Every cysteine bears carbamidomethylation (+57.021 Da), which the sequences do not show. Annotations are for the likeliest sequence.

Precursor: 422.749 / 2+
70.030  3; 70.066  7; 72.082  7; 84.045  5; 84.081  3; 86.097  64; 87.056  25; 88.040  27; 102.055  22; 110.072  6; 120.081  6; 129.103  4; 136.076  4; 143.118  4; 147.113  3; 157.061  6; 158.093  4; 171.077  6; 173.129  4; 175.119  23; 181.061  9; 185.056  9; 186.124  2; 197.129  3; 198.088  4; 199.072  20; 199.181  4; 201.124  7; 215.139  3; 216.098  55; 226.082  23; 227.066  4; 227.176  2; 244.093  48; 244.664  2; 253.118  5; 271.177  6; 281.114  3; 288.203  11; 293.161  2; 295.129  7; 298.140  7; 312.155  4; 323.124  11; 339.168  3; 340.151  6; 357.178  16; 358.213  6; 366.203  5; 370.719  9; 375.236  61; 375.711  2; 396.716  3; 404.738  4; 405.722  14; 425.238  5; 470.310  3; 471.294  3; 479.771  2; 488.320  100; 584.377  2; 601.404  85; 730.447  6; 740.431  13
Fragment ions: [(175.119, "y1 +R"), (288.203, "y2 +L"), (375.236, "y3 +S"), (488.320, "y4 +L"), (244.664, "y4^2+"), (601.404, "y5 +L"), (730.447, "y6 +E"), (244.093, "b2 +NE"), (357.178, "b3 +L"), (158.093, "y1-17"), (271.177, "y2-17"), (358.213, "y3-17"), (470.310, "y4-18"), (471.294, "y4-17"), (584.377, "y5-17"), (226.082, "b2-18"), (227.066, "b2-17"), (339.168, "b3-18"), (340.151, "b3-17"), (87.056, "a1"), (216.098, "a2"), (173.129, "internal LS-28"), (199.181, "internal LL-28"), (201.124, "internal LS"), (227.176, "internal LL"), (84.045, "Imm-E-18"), (86.097, "Imm-L/I"), (102.055, "Imm-E")]
What it could be: {"NELLSLR": "98%"}
Molecular formula: C36H65N11O12 | Bonds covered: 6 of 6 | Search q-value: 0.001 | Observed mass: 843.483 Da

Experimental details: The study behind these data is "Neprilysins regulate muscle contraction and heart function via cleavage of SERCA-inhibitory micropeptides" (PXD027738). Sample from Drosophila melanogaster. Sample details: material: third instar larvae; genotype: mef2-Gal4 > UAS-Nep4A::roGFP (muscle overexpression of GFP-tagged Nep4); treatment: bait: Nep4A::roGFP; extract: anti-GFP pull-down, on-bead tryptic digest. Proteolytic enzyme: trypsin. Measured on Q Exactive.